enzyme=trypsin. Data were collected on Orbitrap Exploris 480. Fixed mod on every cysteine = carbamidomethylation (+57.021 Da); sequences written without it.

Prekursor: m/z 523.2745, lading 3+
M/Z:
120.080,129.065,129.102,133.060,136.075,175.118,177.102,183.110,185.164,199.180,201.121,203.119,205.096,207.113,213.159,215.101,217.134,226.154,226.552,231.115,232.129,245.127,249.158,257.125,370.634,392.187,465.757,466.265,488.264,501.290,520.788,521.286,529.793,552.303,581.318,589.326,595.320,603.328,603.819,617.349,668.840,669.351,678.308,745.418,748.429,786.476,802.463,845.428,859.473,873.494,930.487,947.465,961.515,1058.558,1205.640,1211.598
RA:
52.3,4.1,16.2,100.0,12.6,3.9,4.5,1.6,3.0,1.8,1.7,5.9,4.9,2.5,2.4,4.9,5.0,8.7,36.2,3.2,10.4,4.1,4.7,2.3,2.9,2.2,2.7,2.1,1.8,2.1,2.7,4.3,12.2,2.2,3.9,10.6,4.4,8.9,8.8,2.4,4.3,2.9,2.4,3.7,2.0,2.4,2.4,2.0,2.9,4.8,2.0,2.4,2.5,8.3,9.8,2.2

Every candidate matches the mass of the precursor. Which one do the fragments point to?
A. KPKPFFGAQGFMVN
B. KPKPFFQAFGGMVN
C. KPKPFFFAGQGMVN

A - KPKPFFGAQGFMVN. For the b and y ions, the match counts are 11 for A, 7 for B and 6 for C.

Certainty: very strong, 99%
What each peak is: 133.060 y1+, 232.129 y2+, 226.154 b2+, 802.463 b7+, 873.494 b8+, 501.290 b9++, 1058.558 b10+, 529.793 b10++, 1205.640 b11+, 603.328 b11++, 668.840 b12++, 215.101 y2-NH3+, 520.788 b10-H2O++, 521.286 b10-NH3++, 129.065 internal-GA, 177.102 internal-FG-CO, 203.119 internal-MV-CO, 205.096 internal-FG, 217.134 internal-PF-CO, 231.115 internal-MV, 245.127 internal-PF, 257.125 internal-GAQ, 120.080 immonium F